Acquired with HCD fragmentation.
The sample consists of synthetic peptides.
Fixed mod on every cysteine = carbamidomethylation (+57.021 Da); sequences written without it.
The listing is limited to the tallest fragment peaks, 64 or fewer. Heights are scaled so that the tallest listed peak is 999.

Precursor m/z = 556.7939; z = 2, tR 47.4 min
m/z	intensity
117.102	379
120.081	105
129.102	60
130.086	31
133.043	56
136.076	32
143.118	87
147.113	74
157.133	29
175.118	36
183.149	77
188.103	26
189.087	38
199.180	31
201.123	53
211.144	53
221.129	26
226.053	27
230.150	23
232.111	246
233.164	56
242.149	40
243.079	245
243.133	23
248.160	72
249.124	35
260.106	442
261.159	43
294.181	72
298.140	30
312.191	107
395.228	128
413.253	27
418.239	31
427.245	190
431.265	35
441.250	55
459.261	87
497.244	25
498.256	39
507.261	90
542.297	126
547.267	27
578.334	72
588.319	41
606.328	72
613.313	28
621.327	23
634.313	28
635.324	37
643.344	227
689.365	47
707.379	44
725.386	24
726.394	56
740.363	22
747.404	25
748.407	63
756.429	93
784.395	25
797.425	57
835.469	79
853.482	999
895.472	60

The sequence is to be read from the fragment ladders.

Neutral mass 1111.573 Da (precursor m/z 556.7939, 2+).

y ions: C-terminus first, starting mass water plus a proton (19.018):
y1 147.113: +128.095 = K
y2 248.160: +101.047 = T
y3 395.228: +147.068 = F
y4 542.297: +147.069 = F
y5 643.344: +101.047 = T
y6 756.429: +113.085 = L/I
y7 853.482: +97.053 = P
Taking the last y ion from MH+ leaves 259.10 = a gap that fits C(+57.02) + V, or M + Q (order open)

Putting the steps together: (259.10 Da)PLTFFTK. This is not a full sequence. Read L as L or I.

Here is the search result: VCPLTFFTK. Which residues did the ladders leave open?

VC[Carbamidomethyl] accounts for the 259.10 gap (calc. 259.099).
Calculated mass 1111.574 Da; observed 1111.573 Da.

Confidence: 0.99
Annotation: 120.081 -> imm(F) | 129.102 -> y1-H2O | 130.086 -> y1-NH3 | 133.043 -> imm(C(cam)) | 147.113 -> y1 | 183.149 -> int. PL-CO | 211.144 -> int. PL | 221.129 -> int. TF-CO | 230.150 -> y2-H2O | 232.111 -> a2 | 248.160 -> y2 | 249.124 -> int. TF | 260.106 -> b2 | 294.181 -> int. PLT-H2O | 312.191 -> int. PLT | 395.228 -> y3 | 418.239 -> y7-H2O++ | 427.245 -> y7++ | 459.261 -> int. PLTF | 498.256 -> y8-H2O++ | 507.261 -> y8++ | 542.297 -> y4 | 606.328 -> int. PLTFF | 643.344 -> y5 | 707.379 -> int. PLTFFT | 756.429 -> y6 | 835.469 -> y7-H2O | 853.482 -> y7